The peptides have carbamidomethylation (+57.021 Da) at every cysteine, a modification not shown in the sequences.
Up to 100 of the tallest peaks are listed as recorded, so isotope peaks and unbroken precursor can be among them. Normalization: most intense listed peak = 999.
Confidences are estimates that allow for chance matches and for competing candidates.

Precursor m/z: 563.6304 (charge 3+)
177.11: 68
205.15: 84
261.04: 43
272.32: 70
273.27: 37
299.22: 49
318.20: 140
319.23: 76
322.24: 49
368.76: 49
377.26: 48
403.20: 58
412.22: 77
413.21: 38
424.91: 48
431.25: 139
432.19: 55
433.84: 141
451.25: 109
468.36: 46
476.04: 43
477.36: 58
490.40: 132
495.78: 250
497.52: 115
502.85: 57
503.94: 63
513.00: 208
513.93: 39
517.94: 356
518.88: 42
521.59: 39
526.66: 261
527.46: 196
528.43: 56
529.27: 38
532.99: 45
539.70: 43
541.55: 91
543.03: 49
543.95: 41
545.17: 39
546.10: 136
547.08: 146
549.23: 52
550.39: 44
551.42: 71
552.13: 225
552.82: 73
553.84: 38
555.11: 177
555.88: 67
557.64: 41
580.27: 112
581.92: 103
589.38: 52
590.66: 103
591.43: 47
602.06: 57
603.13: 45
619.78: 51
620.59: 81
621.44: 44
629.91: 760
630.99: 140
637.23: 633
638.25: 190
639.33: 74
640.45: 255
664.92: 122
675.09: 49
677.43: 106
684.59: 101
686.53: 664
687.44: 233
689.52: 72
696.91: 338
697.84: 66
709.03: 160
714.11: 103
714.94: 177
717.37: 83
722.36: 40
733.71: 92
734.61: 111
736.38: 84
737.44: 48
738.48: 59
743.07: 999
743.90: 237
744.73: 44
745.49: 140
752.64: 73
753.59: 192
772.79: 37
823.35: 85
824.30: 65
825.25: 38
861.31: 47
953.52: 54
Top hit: GFLLGHLQSVGEEFR (confidence 99%)
Formula: C77H117N21O22
Theoretical neutral mass: 1687.8682 Da
Share of listed intensity explained: 45%
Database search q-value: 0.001
Order not fixed by the main ion series: G1-F2, G5-L7, F14-R15
Interpreted peaks:
177.11 a2
205.15 b2
318.20 b3
322.24 y2
412.22 y7++
431.25 b4
432.19 b4 M+1
433.84 b8++
451.25 y3
495.78 y13+++
517.94 b10-H2O++
526.66 b10++
580.27 y4
629.91 y11++
637.23 y5
638.25 y5 M+1
684.59 b13++
686.53 y12++
736.38 y6
737.44 y6 M+1
738.48 b7
743.07 y13++
823.35 y7
953.52 b9

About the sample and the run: The biological source of the sample is Ceratopteris richardii. Recorded for this sample: run type: fraction series; material: frond extract; extract: native extract, size exclusion chromatography. Peptides were produced with trypsin as the protease. These spectra were measured on Orbitrap Fusion. Fragment m/z values are accurate only to about 0.5.